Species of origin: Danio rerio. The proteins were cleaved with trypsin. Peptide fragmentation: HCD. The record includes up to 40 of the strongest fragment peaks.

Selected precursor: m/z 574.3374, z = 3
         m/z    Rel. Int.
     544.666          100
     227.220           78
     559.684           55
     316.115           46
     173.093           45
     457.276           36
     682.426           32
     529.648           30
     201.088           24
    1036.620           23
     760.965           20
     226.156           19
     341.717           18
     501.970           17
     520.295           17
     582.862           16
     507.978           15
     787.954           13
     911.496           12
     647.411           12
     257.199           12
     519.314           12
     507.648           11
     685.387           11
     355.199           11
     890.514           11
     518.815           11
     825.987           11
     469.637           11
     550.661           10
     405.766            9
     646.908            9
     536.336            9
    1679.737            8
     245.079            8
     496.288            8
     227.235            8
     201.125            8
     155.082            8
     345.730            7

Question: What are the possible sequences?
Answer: AEDIKKPEKPKPAAAK - 0.99

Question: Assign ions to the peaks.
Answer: y(5) = 457.276, y(7) = 682.426, y(7)++ = 341.717, y(8)++ = 405.766, y(10) = 1036.620, y(10)++ = 518.815, y(11)++ = 582.862, y(12)++ = 646.908, y(14)++ = 760.965, y(14)+++ = 507.648, y(15)+++ = 550.661, b(2) = 201.088, b(3) = 316.115, b(6) = 685.387, b(9)++ = 520.295, b(15)++ = 787.954, y(2)-NH3 = 201.125, a(2) = 173.093, int(KP) = 226.156, int(ED) = 245.079, int(KK) = 257.199, int(KPE) = 355.199, y(14)+++ isotope = 507.978, y(10)++ isotope = 519.314, y(12)++ isotope = 647.411